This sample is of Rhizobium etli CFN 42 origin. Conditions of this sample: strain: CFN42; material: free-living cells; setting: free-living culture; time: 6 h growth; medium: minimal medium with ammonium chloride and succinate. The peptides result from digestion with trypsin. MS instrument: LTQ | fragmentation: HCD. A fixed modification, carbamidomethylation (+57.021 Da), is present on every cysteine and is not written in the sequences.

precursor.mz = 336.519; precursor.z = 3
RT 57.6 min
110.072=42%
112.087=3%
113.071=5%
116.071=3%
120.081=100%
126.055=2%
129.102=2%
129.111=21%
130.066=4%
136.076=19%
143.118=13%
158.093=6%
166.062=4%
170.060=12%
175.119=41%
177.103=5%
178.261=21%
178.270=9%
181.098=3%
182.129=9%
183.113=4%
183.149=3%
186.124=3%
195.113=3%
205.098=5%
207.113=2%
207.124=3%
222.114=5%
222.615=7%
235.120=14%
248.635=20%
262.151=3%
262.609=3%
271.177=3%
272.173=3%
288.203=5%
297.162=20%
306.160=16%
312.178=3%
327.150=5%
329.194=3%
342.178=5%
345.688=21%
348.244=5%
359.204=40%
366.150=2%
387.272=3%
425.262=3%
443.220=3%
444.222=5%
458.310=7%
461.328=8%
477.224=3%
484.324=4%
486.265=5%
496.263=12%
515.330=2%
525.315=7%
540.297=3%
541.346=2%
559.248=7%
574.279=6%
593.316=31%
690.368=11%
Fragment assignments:
y1 +R: 175.12
y2 +S: 262.15
y3 +P: 359.20
y4 +H: 496.26
y4^2: 248.64
y5 +P: 593.32
y5^2: 297.16
y6 +P: 690.37
y6^2: 345.69
b2 +FG: 205.10
y1-NH3: 158.09
y3-NH3: 342.18
a2: 177.10
internal PP: 195.11
internal PH-CO: 207.12
internal PH: 235.12
Imm-H: 110.07
Imm-R-NH3: 112.09
Imm-F: 120.08
Plausible peptides: {"FGLPPHPSR": "99%"}
Modifications: none
Chemical formula: C47H70N14O11
Calculated monoisotopic mass: 1006.5348 Da
Matched intensity: 59%
From protein: Hydrolase protein (RHE_CH01403, Q2KAD0)
Organism: Rhizobium etli
Measured neutral mass: 1006.535 Da
Stretches of unproven order: F1-G2